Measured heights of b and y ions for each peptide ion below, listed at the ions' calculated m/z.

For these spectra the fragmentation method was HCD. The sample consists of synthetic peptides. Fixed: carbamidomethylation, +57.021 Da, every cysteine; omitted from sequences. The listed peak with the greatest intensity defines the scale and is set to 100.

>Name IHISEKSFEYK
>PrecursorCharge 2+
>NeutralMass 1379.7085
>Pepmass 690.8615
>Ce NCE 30
#m/z|Relative intensity %|annotation
147.113|13|y1
251.150|100|b2
310.176|21|y2
364.234|34|b3
565.790|2|y9++
586.287|3|y4
617.809|2|b10++
634.320|81|y10++
673.319|20|y5
801.414|10|y6
930.457|4|y7
1017.489|66|y8
1071.547|11|b9
1130.573|87|y9
END

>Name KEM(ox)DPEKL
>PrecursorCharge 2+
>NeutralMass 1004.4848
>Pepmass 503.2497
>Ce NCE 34
#m/z|Relative intensity %|annotation
132.102|19|y1
260.197|42|y2
486.292|78|y4
520.207|100|b4
746.303|99|b6
874.398|11|b7
877.397|13|y7
END

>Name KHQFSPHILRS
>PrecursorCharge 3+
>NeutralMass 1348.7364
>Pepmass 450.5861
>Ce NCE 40
#m/z|Relative intensity %|annotation
106.050|28|y1
262.151|18|y2
266.161|12|b2
313.193|52|y5++
361.719|44|y6++
375.235|63|y3
394.220|4|b3
405.235|8|y7++
478.769|5|y8++
488.319|100|y4
541.288|16|b4
611.328|10|y10++
625.378|48|y5
628.320|7|b5
722.431|68|y6
809.463|33|y7
956.531|43|y8
1084.590|20|y9
END

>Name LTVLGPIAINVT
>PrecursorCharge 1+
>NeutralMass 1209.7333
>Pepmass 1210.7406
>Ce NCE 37
#m/z|Relative intensity %|annotation
215.139|100|b2
219.134|9|y2
314.207|79|b3
427.292|24|b4
446.261|7|y4
484.313|27|b5
581.366|23|b6
694.450|13|b7
727.435|11|y7
765.487|17|b8
END

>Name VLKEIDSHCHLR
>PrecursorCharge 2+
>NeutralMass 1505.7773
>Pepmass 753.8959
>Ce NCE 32
#m/z|Relative intensity %|annotation
175.119|47|y1
425.262|18|y3
470.297|31|b4
647.820|100|y10++
704.362|39|y11++
722.352|36|y5
809.384|60|y6
924.410|90|y7
1037.495|69|y8
1166.537|81|y9
1294.632|32|y10
END

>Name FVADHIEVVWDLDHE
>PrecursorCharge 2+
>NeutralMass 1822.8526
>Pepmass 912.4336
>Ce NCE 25
#m/z|Relative intensity %|annotation
148.060|21|y1
247.144|16|b2
285.119|65|y2
318.181|16|b3
400.146|26|y3
513.230|27|y4
570.267|52|b5
571.262|18|y9++
628.257|26|y5
683.351|100|b6
696.333|54|y11++
753.847|21|y12++
789.365|87|y13++
812.394|30|b7
814.337|47|y6
838.899|52|y14++
911.462|38|b8
1010.531|49|b9
1141.516|71|y9
1311.637|27|b11
END

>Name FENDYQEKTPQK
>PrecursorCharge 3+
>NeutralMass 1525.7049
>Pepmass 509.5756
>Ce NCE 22
#m/z|Relative intensity %|annotation
147.113|2|y1
186.616|1|y3++
275.171|1|y2
277.118|23|b2
301.187|1|y5++
365.708|1|y6++
372.224|3|y3
391.161|1|b3
429.738|1|y7++
473.272|2|y4
506.188|3|b4
511.269|11|y8++
568.783|7|y9++
578.251|1|b9++
601.367|1|y5
625.804|100|y10++
669.251|1|b5
690.326|31|y11++
730.409|1|y6
797.310|1|b6
858.468|1|y7
926.353|1|b7
1021.531|1|y8
1054.448|1|b8
1155.495|1|b9
END

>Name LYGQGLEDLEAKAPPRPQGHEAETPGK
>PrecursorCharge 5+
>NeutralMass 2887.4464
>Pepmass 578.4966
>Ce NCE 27
#m/z|Relative intensity %|annotation
147.113|4|y1
204.134|2|y2
277.155|34|b2
301.187|20|y3
334.176|6|b3
402.235|6|y4
462.235|4|b4
500.923|6|y14+++
519.256|3|b5
524.602|3|y15+++
531.277|4|y5
567.301|5|y16+++
580.309|1|b16+++
590.980|10|y17+++
602.314|5|y6
632.340|2|b6
633.994|6|y18+++
653.829|22|y12++
671.689|8|y19+++
694.856|23|b13++
702.355|4|y13++
710.031|17|y20+++
731.357|3|y7
750.881|24|y14++
753.045|40|y21+++
786.400|15|y15++
790.740|10|y22+++
809.747|100|y23+++
850.447|4|y16++
852.433|4|y24+++
871.440|9|y25+++
876.410|2|b8
885.966|4|y17++
950.487|2|y18++
1064.543|3|y20++
END

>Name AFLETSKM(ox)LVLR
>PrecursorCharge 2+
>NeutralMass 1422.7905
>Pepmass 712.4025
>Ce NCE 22
#m/z|Relative intensity %|annotation
175.119|31|y1
219.113|36|b2
288.203|16|y2
332.197|23|b3
387.271|8|y3
461.239|21|b4
482.286|10|y8++
500.355|7|y4
546.808|45|y9++
562.287|10|b5
603.350|100|y10++
647.391|34|y5
649.319|6|b6
676.884|28|y11++
775.486|19|y6
777.414|9|b7
862.518|32|y7
924.450|6|b8
963.566|46|y8
1092.608|28|y9
1136.602|8|b10
1205.692|11|y10
1249.686|11|b11
END

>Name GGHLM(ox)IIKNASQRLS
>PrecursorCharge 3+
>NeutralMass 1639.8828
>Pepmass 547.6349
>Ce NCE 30
#m/z|Relative intensity %|annotation
106.050|15|y1
110.071|24|imm(H)
219.134|49|y2
252.109|44|b3
256.618|4|b5++
365.193|18|b4
369.702|4|b7++
388.206|6|y7++
452.254|37|y8++
490.771|15|b9++
503.294|24|y4
508.796|12|y9++
512.229|28|b5
565.338|8|y10++
590.326|63|y5
625.313|50|b6
638.856|26|y11++
661.363|81|y6
695.398|32|y12++
738.397|41|b7
775.406|100|y7
866.492|5|b8
903.501|25|y8
END